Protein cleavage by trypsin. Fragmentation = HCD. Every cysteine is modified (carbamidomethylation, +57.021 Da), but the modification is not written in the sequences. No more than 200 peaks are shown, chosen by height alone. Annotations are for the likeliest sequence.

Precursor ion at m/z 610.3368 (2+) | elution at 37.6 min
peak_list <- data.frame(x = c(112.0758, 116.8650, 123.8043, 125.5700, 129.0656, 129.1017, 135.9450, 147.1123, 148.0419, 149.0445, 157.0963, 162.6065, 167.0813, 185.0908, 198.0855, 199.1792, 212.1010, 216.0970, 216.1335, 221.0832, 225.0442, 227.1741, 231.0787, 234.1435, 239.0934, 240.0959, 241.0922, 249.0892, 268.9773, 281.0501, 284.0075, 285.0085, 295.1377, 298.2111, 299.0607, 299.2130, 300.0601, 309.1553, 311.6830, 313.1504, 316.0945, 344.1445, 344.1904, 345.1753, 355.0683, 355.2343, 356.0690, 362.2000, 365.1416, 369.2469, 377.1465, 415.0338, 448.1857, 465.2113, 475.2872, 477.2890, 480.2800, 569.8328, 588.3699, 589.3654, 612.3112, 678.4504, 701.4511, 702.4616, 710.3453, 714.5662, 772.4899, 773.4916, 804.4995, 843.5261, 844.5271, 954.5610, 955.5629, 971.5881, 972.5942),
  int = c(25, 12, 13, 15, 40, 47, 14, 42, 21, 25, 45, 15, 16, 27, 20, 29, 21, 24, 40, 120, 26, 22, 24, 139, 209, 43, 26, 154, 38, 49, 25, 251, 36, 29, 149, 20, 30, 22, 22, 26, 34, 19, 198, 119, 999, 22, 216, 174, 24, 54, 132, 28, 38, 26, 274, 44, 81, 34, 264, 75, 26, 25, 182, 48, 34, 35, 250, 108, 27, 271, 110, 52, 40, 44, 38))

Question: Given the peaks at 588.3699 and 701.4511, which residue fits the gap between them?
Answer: The residue matching the gap of 113.0812 is leucine or isoleucine (L/I), residue mass 113.0841.

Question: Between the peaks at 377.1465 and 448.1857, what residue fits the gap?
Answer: Here the gap is 71.0392, a match for alanine (A) with its residue mass of 71.0371.

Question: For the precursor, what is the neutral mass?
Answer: 1218.659 Da = 2 × (m/z − 1.00728).

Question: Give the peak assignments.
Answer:
m/z 129.1017: y1-H2O
m/z 147.1123: y1
m/z 185.0908: b2-CH4SO
m/z 198.0855: internal-QS-H2O
m/z 199.1792: internal-IL-CO
m/z 216.0970: internal-QS
m/z 216.1335: y2-H2O
m/z 227.1741: internal-IL
m/z 231.0787: b2-H2O
m/z 234.1435: y2
m/z 249.0892: b2
m/z 298.2111: internal-AIL
m/z 313.1504: b3-CH4SO
m/z 344.1904: y3-H2O
m/z 345.1753: y3-NH3
m/z 355.2343: internal-LIQ
m/z 362.2000: y3
m/z 369.2469: internal-AAIL
m/z 377.1465: b3
m/z 448.1857: b4
m/z 475.2872: y4
m/z 477.2890: y9-H2O++
m/z 588.3699: y5
m/z 701.4511: y6
m/z 772.4899: y7
m/z 773.4916: y7 iso1
m/z 843.5261: y8
m/z 844.5271: y8 iso1
m/z 954.5610: y9-NH3
m/z 955.5629: y9-NH3 iso1
m/z 971.5881: y9
m/z 972.5942: y9 iso1

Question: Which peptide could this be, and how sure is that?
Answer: M(+15.99)TQAAILIQSK [confident, 99%]

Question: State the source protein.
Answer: Calmodulin-binding transcription activator 1 (CAMTA1, Q9Y6Y1), residues 1570 to 1580; the same sequence is also encoded elsewhere (other genes: 1).

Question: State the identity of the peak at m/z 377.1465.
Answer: m/z 377.1465 is due to b3, that is, the first 3 residues (MTQ), charge 1+.

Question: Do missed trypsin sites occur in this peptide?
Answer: Missed cleavages: none.